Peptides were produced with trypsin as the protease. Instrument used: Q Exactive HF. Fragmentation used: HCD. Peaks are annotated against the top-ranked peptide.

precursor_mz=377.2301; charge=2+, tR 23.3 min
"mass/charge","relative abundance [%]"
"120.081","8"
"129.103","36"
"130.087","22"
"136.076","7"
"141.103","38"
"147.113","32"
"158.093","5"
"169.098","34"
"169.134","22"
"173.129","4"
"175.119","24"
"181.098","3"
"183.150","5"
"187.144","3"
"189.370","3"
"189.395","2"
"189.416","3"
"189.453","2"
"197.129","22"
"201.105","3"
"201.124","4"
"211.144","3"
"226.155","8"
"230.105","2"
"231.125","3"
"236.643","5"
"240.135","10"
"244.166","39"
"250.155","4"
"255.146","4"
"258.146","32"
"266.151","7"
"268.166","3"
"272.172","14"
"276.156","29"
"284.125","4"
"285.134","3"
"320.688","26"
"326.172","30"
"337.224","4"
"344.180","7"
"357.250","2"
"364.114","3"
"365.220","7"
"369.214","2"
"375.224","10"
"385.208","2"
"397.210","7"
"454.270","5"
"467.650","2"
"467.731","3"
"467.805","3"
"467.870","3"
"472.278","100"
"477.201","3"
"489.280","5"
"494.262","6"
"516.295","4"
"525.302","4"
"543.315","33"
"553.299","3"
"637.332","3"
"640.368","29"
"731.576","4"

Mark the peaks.
  147.113 y1
  276.156 y2
  375.224 y3
  472.278 y4
  236.643 y4(2+)
  543.315 y5
  640.368 y6
  320.688 y6(2+)
  211.144 b2
  129.103 y1-18
  130.087 y1-17
  258.146 y2-18
  454.270 y4-18
  525.302 y5-18
  183.150 a2
  141.103 internal PA-28
  169.098 internal PA
  169.134 internal PV-28
  197.129 internal PV
  266.151 internal PAP
  268.166 internal APV
  326.172 internal PVE
  365.220 internal PAPV
  397.210 internal APVE
  494.262 internal PAPVE

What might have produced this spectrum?
IPAPVEK
Match probability: 99%
Not ruled out: nothing close

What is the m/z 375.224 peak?
That's y3 at m/z 375.224, in other words the last 3 residues (VEK), charge 1+.

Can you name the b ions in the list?
b2.

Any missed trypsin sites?
Zero missed sites.

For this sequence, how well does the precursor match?
From the calculated m/z, 377.2289, an error of +3.2 ppm follows.